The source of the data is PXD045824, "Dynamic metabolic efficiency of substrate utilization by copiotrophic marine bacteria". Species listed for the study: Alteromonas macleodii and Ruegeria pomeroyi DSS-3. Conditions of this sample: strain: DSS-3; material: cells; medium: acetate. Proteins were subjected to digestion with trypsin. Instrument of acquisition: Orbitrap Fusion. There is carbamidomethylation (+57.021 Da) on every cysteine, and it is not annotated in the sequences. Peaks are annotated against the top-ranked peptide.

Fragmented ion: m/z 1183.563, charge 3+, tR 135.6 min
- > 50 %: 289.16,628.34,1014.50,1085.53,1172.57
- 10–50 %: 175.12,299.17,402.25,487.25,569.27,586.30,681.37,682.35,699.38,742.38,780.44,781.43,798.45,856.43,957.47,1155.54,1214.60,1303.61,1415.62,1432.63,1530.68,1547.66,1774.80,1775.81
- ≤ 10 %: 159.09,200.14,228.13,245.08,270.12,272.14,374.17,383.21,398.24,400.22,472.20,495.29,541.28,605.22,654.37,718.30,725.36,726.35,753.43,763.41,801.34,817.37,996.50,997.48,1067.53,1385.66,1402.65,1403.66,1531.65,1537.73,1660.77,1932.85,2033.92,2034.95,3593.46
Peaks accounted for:
y1	175.12
y2	289.16
y3	402.25
y5	628.34
y6	742.38
y7	856.43
y8	957.47
y9	1014.50
y10	1085.53
y11	1172.57
y12	1303.61
y14	1547.66
y15	1660.77
y16	1774.80
y19	2033.92
b5	586.30
b6	699.38
b7	798.45
b11	1214.60
y2-NH3	272.14
y6-NH3	725.36
y9-NH3	997.48
y10-H2O	1067.53
y11-NH3	1155.54
y13-NH3	1415.62
b2-H2O	270.12
b3-H2O	383.21
b5-NH3	569.27
b6-H2O	681.37
b6-NH3	682.35
b7-H2O	780.44
b7-NH3	781.43
int. LN-CO	200.14
int. LN	228.13
int. DE	245.08
int. LNA	299.17
int. TSAN	374.17
int. NALV	398.24
int. TLNA	400.22
int. NIDE	472.20
immonium W	159.09
y16 isotope	1775.81
Peptide candidates: {"WTLNALVSAEEMGITSANIDEMSAGTNNPEINR": 0.99}
Modifications: none | Elemental formula: C148H238N42O55S2 | Share of listed intensity explained: 85% | Backbone bonds with an ion: 19 of 32 | Source protein: Glutamate/glutamine/aspartate/asparagine ABC transporter, periplasmic substrate-binding protein (SPO0519, Q5LW24) | Protein positions: 283-315 | Observed mass: 3547.667 Da | Order not fixed by the main ion series: W1-A5, S8-E11, M12-I14, T15-A17, D20-E21, P29-E30